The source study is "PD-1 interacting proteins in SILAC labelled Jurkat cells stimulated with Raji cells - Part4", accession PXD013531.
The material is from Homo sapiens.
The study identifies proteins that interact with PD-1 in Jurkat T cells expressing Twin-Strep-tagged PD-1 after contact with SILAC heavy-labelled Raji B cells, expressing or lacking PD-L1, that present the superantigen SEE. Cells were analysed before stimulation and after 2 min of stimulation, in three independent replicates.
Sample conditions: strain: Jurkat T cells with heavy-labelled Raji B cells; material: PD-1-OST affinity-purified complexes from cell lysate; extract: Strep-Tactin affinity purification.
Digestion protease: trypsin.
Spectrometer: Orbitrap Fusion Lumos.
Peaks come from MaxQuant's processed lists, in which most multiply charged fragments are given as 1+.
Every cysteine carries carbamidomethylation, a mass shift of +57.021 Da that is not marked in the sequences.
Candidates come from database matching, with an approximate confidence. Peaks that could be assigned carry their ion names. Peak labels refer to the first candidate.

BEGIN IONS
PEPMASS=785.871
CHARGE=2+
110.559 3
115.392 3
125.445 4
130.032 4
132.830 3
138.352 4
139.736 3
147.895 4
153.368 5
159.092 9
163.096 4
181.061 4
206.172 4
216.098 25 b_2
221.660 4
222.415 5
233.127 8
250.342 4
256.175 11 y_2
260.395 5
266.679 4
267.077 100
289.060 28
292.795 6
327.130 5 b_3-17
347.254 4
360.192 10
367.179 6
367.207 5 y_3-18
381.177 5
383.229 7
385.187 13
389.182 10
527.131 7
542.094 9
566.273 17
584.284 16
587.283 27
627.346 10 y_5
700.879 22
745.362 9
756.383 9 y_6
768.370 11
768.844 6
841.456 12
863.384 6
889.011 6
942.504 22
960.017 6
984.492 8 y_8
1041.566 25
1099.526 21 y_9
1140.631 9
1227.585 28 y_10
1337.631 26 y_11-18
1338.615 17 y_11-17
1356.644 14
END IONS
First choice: SQQQDDIEELETK(+8)
Reliability: 0.99
Calculated mass: 1569.7250 Da; Share of listed intensity explained: 25%; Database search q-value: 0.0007; Source protein: Serine/threonine-protein kinase WNK1 (WNK1, Q9H4A3); Protein positions: 198-210; Organism: Homo sapiens; Observed mass: 1569.727 Da; Stretches of unproven order: S1-Q2, D6-I7, E9-E11, T12-K13